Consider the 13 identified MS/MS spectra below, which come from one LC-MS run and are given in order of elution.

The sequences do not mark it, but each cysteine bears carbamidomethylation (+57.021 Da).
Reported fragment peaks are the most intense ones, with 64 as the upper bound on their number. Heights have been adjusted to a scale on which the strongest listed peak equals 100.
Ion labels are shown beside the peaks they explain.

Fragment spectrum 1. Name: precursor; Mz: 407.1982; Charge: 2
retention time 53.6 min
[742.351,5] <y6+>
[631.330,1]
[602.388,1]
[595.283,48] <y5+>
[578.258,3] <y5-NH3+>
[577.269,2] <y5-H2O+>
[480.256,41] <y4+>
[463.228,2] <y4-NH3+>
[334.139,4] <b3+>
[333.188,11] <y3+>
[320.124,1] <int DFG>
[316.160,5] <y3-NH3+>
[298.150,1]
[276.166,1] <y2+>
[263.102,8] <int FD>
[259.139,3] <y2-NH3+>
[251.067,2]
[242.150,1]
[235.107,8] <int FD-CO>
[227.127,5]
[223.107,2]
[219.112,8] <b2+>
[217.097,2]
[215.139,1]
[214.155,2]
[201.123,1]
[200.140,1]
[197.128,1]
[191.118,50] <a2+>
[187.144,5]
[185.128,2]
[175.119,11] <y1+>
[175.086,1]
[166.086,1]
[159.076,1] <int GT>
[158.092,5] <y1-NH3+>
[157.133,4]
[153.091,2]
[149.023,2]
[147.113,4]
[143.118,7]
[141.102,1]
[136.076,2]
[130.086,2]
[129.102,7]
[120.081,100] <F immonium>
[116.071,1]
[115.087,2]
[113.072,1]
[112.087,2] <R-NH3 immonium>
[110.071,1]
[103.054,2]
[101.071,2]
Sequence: AFDFGTR
Est. probability: 99%
Molecular formula: C37H52N10O11; Calculated monoisotopic mass: 812.3817 Da; Bond coverage: 6 of 6

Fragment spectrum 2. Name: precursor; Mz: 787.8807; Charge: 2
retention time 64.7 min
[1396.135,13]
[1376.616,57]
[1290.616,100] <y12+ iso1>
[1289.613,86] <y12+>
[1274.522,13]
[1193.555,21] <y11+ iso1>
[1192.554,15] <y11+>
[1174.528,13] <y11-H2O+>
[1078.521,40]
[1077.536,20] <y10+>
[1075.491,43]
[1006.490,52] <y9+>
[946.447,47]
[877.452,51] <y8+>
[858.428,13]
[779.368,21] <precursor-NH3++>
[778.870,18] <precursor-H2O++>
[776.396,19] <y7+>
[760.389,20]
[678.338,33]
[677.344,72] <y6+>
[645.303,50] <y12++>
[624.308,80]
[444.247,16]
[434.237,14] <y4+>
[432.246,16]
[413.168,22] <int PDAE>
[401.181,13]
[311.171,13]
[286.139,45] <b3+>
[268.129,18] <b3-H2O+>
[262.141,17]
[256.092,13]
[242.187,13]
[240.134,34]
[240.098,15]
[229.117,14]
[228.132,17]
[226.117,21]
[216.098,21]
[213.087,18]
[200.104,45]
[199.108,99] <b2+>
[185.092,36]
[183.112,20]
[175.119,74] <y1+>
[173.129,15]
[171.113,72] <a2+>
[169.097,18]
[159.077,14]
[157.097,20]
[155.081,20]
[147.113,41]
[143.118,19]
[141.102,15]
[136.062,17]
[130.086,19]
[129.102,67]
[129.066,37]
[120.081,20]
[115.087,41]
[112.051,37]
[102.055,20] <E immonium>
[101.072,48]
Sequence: TPSPDAETVGWGTTR
Est. probability: 90%
Molecular formula: C67H103N19O25; Calculated monoisotopic mass: 1573.7372 Da; Bond coverage: 10 of 14

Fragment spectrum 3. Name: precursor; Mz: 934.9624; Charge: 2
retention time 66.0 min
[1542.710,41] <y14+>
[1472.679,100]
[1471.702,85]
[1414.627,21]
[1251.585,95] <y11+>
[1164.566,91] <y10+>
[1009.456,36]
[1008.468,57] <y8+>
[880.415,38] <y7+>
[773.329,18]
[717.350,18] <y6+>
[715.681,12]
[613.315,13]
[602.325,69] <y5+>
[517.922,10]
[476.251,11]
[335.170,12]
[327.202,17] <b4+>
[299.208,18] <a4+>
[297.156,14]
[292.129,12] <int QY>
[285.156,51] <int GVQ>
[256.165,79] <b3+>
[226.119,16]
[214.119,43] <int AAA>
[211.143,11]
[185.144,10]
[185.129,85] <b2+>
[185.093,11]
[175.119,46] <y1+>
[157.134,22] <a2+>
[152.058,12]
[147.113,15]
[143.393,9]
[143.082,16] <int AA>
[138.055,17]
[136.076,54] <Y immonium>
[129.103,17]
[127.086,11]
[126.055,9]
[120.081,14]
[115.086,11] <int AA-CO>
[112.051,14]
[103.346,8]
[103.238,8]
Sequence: IAAAAGYSGVQYDQEAVR
Est. probability: 99%
Molecular formula: C81H125N23O28; Calculated monoisotopic mass: 1867.9064 Da; Bond coverage: 10 of 17

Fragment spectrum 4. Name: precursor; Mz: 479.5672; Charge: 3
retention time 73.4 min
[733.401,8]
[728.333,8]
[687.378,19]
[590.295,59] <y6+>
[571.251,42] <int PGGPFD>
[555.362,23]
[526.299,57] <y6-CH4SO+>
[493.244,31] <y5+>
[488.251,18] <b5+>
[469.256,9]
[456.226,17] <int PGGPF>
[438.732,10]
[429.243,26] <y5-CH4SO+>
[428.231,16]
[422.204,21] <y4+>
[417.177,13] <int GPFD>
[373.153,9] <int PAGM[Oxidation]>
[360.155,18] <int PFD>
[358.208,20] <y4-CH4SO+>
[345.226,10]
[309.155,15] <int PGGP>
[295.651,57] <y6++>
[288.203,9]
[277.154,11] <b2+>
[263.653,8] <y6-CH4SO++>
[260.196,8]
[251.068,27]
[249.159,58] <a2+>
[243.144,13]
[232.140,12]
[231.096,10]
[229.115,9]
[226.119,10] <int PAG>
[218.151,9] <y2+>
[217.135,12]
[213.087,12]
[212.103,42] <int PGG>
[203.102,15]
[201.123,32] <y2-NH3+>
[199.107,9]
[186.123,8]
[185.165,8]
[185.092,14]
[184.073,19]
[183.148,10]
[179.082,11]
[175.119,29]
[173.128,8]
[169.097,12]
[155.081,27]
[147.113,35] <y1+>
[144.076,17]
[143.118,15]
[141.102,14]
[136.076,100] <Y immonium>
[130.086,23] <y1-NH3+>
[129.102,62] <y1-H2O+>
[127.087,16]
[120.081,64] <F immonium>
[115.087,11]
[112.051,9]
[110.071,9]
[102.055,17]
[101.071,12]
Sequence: IYPGGPFDPAGM[Oxidation]AK
Est. probability: 99%
Molecular formula: C66H97N15O19S; Calculated monoisotopic mass: 1435.6806 Da; Bond coverage: 7 of 13

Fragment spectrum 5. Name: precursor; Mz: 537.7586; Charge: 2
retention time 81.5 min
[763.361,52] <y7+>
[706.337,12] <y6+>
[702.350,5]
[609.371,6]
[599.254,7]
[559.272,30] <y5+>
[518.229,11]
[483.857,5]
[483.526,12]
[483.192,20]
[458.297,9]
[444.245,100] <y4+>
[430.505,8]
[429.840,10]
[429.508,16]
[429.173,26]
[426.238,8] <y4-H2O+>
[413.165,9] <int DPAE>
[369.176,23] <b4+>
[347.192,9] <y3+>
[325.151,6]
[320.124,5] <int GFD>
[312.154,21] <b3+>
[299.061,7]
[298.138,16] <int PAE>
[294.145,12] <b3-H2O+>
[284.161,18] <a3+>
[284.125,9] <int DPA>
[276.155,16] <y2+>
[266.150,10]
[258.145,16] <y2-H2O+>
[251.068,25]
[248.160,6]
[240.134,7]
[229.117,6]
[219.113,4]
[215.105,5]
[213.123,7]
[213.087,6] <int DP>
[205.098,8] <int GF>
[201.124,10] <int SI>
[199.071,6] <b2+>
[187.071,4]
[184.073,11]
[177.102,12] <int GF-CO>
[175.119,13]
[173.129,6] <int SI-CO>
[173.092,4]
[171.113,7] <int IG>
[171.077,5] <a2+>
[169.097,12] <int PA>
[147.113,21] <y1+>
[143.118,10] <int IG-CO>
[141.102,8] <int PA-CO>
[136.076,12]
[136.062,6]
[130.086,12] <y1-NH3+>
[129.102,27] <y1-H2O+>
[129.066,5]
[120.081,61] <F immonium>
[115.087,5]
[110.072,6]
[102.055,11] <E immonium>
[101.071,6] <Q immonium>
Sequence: [Gln->pyro-Glu]-QSIGFDPAEK
Est. probability: 99%
Molecular formula: C48H71N11O17; Calculated monoisotopic mass: 1073.5029 Da; Bond coverage: 8 of 9

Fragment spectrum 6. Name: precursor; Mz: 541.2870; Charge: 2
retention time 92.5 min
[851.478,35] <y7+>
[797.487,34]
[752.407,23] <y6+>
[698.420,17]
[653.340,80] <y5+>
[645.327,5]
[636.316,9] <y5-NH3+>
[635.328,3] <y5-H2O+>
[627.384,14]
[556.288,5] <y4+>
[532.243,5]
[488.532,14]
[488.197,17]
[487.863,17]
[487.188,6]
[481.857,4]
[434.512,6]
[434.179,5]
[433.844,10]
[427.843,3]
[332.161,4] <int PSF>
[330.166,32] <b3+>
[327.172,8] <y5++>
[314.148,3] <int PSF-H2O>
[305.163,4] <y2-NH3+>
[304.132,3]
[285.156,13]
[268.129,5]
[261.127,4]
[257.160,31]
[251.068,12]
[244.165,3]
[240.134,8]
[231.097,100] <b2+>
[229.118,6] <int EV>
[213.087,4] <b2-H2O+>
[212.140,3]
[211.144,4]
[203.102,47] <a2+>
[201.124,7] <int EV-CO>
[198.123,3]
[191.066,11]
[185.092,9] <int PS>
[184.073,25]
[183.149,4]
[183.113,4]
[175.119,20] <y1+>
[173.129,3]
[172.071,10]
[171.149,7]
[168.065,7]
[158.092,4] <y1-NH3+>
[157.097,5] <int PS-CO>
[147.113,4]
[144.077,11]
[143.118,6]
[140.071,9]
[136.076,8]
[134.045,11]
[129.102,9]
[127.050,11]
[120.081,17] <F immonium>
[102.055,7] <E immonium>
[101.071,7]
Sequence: TEVVPSFFR
Est. probability: 99%
Molecular formula: C51H76N12O14; Calculated monoisotopic mass: 1080.5604 Da; Bond coverage: 5 of 8

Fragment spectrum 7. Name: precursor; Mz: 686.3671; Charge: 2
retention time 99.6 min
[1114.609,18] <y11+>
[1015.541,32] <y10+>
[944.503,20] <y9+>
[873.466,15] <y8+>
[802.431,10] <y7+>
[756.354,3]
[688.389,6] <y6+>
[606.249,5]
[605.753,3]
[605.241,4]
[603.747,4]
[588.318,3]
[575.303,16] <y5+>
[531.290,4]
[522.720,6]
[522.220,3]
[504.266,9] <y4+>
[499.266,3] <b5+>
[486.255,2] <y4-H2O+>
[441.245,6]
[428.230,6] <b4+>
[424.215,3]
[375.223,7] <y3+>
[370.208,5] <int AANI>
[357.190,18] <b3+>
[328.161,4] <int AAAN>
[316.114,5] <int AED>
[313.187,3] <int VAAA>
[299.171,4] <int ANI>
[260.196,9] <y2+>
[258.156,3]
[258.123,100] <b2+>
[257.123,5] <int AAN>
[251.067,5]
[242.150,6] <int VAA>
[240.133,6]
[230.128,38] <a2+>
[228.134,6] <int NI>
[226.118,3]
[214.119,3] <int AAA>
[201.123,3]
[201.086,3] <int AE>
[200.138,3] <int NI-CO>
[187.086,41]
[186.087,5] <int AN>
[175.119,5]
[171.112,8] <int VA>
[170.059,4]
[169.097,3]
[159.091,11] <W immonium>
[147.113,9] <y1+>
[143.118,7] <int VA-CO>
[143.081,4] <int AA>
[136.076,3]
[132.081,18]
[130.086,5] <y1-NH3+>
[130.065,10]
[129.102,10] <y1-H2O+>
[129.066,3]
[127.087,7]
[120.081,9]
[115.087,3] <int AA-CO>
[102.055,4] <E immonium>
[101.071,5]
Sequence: AWVAAANIAEDLK
Est. probability: 99%
Molecular formula: C62H98N16O19; Calculated monoisotopic mass: 1370.7194 Da; Bond coverage: 11 of 12

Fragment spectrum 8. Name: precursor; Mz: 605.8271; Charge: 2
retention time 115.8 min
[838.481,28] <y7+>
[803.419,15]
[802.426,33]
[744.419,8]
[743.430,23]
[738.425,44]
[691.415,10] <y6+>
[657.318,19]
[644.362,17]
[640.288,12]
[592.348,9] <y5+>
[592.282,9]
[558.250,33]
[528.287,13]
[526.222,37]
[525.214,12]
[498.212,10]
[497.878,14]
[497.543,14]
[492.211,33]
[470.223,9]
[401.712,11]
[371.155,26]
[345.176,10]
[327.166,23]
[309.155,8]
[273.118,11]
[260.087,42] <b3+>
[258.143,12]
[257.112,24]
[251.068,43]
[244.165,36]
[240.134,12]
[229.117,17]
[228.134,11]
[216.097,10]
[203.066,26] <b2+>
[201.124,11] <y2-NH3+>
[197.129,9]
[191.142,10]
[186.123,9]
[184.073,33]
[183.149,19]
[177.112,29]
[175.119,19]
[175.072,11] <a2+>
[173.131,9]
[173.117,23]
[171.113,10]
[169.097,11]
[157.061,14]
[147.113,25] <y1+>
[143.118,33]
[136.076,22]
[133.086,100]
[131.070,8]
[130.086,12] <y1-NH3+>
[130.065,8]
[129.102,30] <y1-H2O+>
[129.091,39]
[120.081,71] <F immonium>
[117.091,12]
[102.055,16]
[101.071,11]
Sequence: SDGIFVFNLAK
Est. probability: 99%
Molecular formula: C57H87N13O16; Calculated monoisotopic mass: 1209.6394 Da; Bond coverage: 6 of 10

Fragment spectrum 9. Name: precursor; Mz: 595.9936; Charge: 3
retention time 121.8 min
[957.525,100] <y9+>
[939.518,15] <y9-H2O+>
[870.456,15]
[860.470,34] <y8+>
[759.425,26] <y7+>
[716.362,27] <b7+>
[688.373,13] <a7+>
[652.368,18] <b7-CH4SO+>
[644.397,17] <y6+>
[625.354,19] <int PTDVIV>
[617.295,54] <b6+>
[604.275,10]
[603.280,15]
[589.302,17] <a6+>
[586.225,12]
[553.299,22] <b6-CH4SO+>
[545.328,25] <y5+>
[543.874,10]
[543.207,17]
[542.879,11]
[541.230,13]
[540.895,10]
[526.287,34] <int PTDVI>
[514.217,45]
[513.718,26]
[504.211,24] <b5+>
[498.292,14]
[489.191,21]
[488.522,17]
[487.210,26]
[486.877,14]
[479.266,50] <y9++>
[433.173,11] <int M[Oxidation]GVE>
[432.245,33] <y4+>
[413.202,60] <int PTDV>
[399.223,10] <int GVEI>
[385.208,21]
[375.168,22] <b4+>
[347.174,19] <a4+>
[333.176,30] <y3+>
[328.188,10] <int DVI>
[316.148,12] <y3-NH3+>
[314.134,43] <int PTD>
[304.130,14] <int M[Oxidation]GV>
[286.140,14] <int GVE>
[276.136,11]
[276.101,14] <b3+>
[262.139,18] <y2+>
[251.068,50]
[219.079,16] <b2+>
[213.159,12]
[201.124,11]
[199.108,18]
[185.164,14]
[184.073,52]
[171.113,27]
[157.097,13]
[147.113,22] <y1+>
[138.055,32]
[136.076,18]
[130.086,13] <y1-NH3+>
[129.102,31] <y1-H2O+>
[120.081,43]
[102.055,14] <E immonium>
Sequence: AM[Oxidation]GVEIVLPTDVIVADK
Est. probability: 99%
Molecular formula: C79H136N18O26S; Calculated monoisotopic mass: 1784.9594 Da; Bond coverage: 15 of 16

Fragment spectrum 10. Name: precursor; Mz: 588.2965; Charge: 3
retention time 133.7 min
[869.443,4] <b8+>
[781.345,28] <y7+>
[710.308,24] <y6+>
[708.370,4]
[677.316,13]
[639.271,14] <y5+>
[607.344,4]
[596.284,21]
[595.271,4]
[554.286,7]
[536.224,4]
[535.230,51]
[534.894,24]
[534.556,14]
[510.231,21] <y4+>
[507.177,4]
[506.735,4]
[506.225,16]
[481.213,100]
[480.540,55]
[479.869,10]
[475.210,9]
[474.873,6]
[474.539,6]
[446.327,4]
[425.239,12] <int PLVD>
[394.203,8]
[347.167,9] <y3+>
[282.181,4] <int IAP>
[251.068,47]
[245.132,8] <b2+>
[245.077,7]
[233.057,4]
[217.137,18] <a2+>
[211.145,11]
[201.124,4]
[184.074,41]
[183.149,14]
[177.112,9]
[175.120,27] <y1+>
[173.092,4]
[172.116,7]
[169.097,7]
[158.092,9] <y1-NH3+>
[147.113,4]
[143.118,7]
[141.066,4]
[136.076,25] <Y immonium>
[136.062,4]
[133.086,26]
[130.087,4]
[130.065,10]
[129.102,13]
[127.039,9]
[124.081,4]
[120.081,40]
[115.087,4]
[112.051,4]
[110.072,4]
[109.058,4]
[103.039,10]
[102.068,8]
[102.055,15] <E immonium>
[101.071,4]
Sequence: MIAPLVDEIAAEYGDR
Est. probability: 99%
Molecular formula: C77H123N19O26S; Calculated monoisotopic mass: 1761.8607 Da; Bond coverage: 8 of 15

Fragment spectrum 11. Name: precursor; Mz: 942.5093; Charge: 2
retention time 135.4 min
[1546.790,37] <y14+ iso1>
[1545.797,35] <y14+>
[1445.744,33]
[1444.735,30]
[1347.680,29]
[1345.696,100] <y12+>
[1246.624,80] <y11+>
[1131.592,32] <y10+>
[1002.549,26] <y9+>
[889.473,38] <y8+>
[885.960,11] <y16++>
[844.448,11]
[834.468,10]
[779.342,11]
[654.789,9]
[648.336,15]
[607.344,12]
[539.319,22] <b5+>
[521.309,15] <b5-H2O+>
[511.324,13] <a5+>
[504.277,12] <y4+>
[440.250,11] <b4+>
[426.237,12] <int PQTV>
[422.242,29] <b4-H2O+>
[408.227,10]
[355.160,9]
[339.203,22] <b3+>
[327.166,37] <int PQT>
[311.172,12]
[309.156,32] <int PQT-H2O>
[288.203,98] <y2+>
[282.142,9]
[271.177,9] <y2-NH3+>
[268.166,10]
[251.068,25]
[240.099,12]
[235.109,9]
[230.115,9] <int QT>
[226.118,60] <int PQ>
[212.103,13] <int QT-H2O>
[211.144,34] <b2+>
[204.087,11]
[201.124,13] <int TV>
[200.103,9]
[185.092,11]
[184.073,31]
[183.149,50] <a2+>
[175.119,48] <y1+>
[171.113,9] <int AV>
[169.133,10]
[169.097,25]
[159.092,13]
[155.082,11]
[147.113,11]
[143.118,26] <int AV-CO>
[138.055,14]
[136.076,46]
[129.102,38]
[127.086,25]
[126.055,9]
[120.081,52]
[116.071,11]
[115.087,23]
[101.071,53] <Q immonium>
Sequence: LPQTVVDEINTAVTDLR
Est. probability: 99%
Molecular formula: C81H138N22O29; Calculated monoisotopic mass: 1883.0000 Da; Bond coverage: 12 of 16

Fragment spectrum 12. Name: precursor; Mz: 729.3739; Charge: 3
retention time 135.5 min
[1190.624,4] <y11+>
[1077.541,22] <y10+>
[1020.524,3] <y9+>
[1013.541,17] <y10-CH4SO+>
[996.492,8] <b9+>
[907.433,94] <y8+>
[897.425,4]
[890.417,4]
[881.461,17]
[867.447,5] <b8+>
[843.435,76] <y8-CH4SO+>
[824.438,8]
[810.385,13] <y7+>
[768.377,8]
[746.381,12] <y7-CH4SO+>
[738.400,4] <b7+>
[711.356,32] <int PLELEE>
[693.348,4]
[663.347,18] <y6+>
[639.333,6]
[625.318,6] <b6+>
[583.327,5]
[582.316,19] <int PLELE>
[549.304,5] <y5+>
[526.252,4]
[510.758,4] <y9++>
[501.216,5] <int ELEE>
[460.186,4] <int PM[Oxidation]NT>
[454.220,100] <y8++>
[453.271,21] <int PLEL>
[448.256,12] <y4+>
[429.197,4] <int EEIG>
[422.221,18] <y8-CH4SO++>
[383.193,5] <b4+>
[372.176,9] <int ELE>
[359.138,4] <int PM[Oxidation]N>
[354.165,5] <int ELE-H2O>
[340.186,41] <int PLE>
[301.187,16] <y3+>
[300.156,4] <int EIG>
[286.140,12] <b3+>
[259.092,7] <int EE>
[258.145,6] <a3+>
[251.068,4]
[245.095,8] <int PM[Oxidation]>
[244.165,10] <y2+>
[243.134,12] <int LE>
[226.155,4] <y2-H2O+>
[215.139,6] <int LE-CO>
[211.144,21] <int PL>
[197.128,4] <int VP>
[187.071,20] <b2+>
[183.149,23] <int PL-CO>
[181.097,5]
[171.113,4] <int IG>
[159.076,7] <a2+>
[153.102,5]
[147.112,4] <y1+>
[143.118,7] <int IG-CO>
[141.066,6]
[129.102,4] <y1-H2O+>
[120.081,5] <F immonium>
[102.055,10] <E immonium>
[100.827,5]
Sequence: ADVPLELEEIGLPM[Oxidation]NTFGPK
Est. probability: 99%
Molecular formula: C98H156N22O32S; Calculated monoisotopic mass: 2185.0977 Da; Bond coverage: 17 of 19

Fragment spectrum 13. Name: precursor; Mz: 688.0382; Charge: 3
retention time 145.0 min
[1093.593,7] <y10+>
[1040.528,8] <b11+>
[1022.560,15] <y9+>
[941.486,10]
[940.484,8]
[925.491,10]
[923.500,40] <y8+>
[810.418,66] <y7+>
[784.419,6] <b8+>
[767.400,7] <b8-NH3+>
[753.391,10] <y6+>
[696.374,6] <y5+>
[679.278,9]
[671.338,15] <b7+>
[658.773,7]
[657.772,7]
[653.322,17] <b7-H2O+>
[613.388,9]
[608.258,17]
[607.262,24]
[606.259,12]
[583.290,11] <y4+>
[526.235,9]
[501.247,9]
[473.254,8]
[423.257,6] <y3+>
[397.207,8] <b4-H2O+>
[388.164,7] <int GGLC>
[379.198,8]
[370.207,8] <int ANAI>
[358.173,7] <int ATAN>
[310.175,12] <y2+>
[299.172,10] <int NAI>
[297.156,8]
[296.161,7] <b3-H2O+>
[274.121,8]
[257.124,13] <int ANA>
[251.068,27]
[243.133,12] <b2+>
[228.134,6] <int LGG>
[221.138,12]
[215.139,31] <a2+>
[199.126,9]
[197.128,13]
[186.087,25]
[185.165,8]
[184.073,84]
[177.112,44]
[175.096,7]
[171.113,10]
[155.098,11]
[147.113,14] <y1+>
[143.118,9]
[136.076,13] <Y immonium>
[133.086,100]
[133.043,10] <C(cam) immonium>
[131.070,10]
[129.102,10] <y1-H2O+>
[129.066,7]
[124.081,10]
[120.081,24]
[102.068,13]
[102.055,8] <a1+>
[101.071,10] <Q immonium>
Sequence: EIATANAIGQAVLGGLCLYK
Est. probability: 99%
Molecular formula: C91H152N24O28S; Calculated monoisotopic mass: 2061.0929 Da; Bond coverage: 13 of 19

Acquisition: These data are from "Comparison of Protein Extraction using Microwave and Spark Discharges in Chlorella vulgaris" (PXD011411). The sample was obtained from Chlorella vulgaris. The sample: material: whole cells; treatment: spark discharge; extract: pellet; time: directly processed. Proteins were proteolysed with trypsin. The peptide ions were fragmented by HCD; the mass spectrometer was Q Exactive.